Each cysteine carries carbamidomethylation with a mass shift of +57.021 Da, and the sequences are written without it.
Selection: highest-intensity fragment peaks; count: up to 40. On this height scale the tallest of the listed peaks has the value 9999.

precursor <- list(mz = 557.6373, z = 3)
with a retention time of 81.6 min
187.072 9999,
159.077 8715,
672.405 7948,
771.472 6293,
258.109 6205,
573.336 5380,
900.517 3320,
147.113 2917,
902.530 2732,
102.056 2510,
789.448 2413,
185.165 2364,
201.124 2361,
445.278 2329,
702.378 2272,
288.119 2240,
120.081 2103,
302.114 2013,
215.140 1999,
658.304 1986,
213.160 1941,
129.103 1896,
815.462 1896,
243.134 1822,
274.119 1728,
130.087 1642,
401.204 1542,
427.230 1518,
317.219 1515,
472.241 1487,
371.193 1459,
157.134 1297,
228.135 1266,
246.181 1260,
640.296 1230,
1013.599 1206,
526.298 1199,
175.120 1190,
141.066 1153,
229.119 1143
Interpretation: DAALTGELEVVQQAVK (prob. 0.99)
Matched intensity: 77%; Protein's organism: Homo sapiens; Precursor neutral mass: 1669.890 Da; Residues whose order the peaks leave open: D1-A2, G6-E7
Assignments: immonium E (102.06) | y_1-H2O (129.10) | y_1-NH3 (130.09) | y_1 (147.11) | a_2 (159.08) | b_2 (187.07) | internal EV-CO (201.12) | internal LT (215.14) | internal VQ (228.14) | internal EV (229.12) | internal EL (243.13) | y_2 (246.18) | b_3 (258.11) | internal TGE (288.12) | y_3 (317.22) | b_4 (371.19) | internal LTGE (401.20) | internal VQQA (427.23) | y_4 (445.28) | b_5 (472.24) | y_5 (573.34) | b_7-H2O (640.30) | b_7 (658.30) | y_6 (672.41) | y_7 (771.47) | y_8 (900.52) | y_9 (1013.60)

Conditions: Biological source: Homo sapiens. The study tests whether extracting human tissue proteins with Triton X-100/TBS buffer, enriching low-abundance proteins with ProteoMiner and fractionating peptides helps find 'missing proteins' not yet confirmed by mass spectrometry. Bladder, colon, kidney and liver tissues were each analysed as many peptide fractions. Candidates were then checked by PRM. Sample conditions: material: bladder tissue; method: LC-MS/MS, Q Exactive HF. Fragmentation type: HCD.